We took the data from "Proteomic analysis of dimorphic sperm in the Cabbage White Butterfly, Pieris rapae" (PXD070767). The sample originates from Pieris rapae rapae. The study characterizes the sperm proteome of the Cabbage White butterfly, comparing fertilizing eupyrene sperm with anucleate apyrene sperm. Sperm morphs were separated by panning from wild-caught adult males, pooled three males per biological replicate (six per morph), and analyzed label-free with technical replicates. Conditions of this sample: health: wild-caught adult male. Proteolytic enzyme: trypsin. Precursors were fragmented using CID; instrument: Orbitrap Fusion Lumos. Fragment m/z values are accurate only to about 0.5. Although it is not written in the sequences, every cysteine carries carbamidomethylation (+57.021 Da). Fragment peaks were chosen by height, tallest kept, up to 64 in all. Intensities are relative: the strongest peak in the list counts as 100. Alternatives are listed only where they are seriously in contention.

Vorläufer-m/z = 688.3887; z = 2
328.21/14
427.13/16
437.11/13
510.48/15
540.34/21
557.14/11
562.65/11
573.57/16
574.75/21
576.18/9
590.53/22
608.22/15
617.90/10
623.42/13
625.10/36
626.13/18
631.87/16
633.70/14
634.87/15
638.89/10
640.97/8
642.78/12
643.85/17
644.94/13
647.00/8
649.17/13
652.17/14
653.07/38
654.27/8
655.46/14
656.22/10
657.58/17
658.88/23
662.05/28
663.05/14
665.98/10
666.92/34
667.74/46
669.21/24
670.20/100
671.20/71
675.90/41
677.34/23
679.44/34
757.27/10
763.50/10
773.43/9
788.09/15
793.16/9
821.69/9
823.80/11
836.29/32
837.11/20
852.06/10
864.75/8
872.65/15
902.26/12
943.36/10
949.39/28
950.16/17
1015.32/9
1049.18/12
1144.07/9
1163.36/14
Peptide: VIDVIFTNIWR (prob. 99%)
Formula: C66H102N16O16 | Calculated monoisotopic mass: 1374.7660 Da | Share of listed intensity explained: 19% | Cleavages seen: 7 of 10 | Protein: Peptidase M14 domain-containing protein (PMACD_LOCUS3764, A0A821PPF6) | Position in protein: 475-485 | Residues the ladder does not order: F6-N8, W10-R11
Annotated peaks: 328.21: b3, 427.13: b4, 540.34: b5, 638.89: y10 2+, 669.21: b6-H2O, 679.44: p-H2O 2+, 836.29: y6, 837.11: y6 iso1, 902.26: b8, 949.39: y7, 1015.32: b9, 1163.36: y9